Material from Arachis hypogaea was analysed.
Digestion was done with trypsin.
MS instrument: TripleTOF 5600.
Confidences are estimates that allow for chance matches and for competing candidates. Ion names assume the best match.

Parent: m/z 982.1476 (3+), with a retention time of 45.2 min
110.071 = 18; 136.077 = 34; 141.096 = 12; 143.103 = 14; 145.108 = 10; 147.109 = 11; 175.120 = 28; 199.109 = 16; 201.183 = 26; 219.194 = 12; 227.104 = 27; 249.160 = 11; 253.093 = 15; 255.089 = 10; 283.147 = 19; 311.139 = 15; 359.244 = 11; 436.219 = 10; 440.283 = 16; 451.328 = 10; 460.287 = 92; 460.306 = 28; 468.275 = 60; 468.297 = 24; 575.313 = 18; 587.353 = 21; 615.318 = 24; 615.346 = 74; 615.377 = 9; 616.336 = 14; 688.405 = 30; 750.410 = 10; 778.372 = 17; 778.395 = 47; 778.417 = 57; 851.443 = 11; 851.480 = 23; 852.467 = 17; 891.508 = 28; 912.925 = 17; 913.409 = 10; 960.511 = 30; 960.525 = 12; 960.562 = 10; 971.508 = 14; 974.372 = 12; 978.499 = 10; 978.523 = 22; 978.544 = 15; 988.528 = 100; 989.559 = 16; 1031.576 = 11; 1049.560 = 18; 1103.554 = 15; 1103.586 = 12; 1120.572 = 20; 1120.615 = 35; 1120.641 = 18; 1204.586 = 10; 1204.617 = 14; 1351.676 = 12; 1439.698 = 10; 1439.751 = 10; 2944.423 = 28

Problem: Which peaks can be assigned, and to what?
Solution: 175.120 y1, 359.244 y3, 460.287 y4, 575.313 y5, 688.405 y6, 851.480 y7, 988.528 y8, 1103.554 y9, 1204.586 y10, 1351.676 y11, 912.925 y15^2, 468.275 b1, 615.346 b2, 778.417 b3, 891.508 b4, 978.523 b5, 1049.560 b6, 1120.615 b7, 971.508 y8-NH3, 960.511 b5-H2O, 1031.576 b6-H2O, 440.283 a1, 587.353 a2, 750.410 a3, 2944.423 prec, 199.109 PE-CO internal, 227.104 PE internal, 253.093 DH internal, 283.147 FY-CO internal, 311.139 FY internal, 110.071 immonium H, 136.077 immonium Y

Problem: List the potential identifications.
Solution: (itraq8)-YFYLSAAPEC(cam)SFTDHYLDTAIR
Probability: 99%

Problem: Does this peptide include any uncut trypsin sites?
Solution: None were missed.

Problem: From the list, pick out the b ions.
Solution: b1, b2, b3, b4, b5, b6 and b7.

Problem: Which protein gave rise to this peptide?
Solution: Acidic endochitinase (DS421_19g668200, A0A6B9VCC1), residues 176 to 197.

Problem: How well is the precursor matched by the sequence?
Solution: Against the calculated m/z of 982.1425, the error is +5.2 ppm.